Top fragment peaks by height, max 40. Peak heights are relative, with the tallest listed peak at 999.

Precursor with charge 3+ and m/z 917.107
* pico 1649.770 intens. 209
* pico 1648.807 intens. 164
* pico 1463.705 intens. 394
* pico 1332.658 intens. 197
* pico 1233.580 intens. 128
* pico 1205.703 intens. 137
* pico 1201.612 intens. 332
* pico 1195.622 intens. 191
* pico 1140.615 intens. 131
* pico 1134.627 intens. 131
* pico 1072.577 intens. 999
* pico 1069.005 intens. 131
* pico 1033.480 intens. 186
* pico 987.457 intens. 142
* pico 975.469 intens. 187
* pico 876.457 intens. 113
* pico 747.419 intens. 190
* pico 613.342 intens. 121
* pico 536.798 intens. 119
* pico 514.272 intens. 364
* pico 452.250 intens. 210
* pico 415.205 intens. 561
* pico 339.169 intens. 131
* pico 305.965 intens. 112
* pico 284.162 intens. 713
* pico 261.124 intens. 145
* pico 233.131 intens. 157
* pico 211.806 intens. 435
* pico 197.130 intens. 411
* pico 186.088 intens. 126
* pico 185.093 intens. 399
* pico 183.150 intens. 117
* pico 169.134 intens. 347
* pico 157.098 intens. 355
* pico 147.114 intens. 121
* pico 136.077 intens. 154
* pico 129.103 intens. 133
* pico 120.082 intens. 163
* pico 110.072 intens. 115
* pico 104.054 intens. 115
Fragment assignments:
mz,ion
147.11,y1
747.42,y6
876.46,y7
1072.58,y9
536.80,y9++
1201.61,y10
1332.66,y11
1463.71,y12
1649.77,y14
1033.48,y18++
1069.01,y19++
1233.58,y22++
185.09,b2
284.16,b3
415.21,b4
514.27,b5
613.34,b6
987.46,b10
129.10,y1-H2O
157.10,a2
169.13,int. PV-CO
197.13,int. PV
104.05,imm. M
120.08,imm. F
Best hit: SPVMVVADGMIGQ[+0.9840]MMEPVEFRAPEK
Match probability: 0.85
Competing matches: nothing close
Modified residues: deamidation on Q13
Theoretical neutral mass: 2748.2995 Da
Intensity explained: 72%
Backbone bonds with an ion: 15 of 24
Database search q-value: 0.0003
Observed mass: 2748.299 Da
Residues the ladder does not order: S1-P2, D8-M10, G12-Q13, P17-V18, F20-E24

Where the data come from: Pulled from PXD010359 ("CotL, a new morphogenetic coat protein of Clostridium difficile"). The sample analysed here came from Clostridioides difficile 630. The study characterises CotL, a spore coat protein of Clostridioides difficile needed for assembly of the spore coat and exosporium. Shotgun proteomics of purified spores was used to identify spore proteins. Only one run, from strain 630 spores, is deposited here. Conditions of this sample: strain: 630; material: spores; extract: total spore proteins, urea 8 M. Digested with trypsin. The peptide ions were fragmented by HCD; the mass spectrometer was Q Exactive HF.